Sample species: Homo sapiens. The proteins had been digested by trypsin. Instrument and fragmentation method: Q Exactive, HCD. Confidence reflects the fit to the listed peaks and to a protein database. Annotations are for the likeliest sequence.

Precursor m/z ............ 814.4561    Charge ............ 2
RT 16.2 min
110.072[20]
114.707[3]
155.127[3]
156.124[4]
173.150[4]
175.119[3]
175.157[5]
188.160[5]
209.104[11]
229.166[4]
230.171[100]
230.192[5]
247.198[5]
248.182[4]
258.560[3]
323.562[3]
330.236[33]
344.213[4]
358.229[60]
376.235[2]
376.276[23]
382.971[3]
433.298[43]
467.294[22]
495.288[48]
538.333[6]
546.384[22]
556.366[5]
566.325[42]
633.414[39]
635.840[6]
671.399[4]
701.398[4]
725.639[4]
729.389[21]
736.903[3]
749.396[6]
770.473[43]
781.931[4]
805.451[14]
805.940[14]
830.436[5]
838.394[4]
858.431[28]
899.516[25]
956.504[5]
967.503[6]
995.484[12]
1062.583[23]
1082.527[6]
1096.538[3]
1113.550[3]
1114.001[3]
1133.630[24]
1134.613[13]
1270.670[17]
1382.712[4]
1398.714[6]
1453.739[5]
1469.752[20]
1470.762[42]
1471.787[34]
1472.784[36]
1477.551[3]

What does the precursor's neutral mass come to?
From (m/z − 1.00728) × 2 we get 1626.898 Da.

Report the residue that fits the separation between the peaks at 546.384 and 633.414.
That is a gap of 87.030, so it matches serine (S) (residue mass 87.032).

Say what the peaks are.
imm H 110.07, internal HA 209.10, tag ion 230.17, a1 330.24, b1 358.23, y1 376.28, y2 433.30, a2 467.29, b2 495.29, a3 538.33, y3 546.38, b3 566.33, y4 633.41, y9(2+) 635.84, a4 701.40, b4 729.39, y5 770.47, precursor-18(2+) 805.45, precursor-17(2+) 805.94, a5 830.44, b5 858.43, y6 899.52, b6 995.48, y7 1062.58, b7 1082.53, y9 1270.67

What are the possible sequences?
[TMT6plex]-QHAYEHSLGK[TMT6plex] - 99%

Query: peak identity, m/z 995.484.
The peak at m/z 995.484 belongs to b6, i.e. the first 6 residues (QHAYEH), charge 1+.

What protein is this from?
Perilipin-3 (PLIN3, O60664), residues 248 to 257.

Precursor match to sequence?
The m/z should be 814.4515 in theory, so the error is +5.7 ppm.